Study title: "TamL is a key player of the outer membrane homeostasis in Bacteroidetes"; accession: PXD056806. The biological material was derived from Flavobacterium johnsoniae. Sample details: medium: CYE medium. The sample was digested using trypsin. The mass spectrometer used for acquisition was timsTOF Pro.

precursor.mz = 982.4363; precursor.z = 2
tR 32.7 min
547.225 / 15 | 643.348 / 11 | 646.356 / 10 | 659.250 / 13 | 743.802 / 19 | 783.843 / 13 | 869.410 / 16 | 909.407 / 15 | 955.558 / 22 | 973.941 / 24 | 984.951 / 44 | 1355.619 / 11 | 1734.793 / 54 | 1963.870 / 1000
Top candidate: NDPTDDETRYNYVYAK
Estimated probability: 60%
Runners-up: none
Labelled peaks: y5 at 643.348 | parent-NH3^2 at 973.941 | y14 at 1734.793 | parent at 1963.870